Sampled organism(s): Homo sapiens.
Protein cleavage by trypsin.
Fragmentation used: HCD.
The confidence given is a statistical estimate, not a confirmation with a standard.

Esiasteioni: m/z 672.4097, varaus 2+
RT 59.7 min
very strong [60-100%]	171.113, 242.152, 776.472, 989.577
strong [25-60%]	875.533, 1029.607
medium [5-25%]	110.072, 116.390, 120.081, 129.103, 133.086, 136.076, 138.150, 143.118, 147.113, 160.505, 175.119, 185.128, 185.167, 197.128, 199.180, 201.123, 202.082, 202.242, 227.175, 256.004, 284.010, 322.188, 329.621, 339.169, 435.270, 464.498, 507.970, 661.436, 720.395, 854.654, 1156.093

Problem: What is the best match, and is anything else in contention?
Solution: GLALNVDLLLFR
Certainty: 0.99
Other candidates: -

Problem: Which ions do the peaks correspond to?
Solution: 989.577 = y8+ | 776.472 = y6+ | 171.113 = b2+ | 242.152 = b3+ | 875.533 = y7+ | 175.119 = y1+ | 120.081 = F immonium | 143.118 = a2+ | 661.436 = y5+ | 435.270 = y3+ | 185.128 = internal LA | 199.180 = internal LL-CO | 227.175 = internal LL | 322.188 = y2+

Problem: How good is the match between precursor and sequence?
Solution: The deviation from the calculated m/z of 672.4059 is +5.6 ppm.

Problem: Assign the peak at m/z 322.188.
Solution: m/z 322.188 is assigned as y2+, that is, the last 2 residues (FR), charge 1+.

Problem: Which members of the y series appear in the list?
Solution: y1, y2, y3, y5, y6, y7 and y8.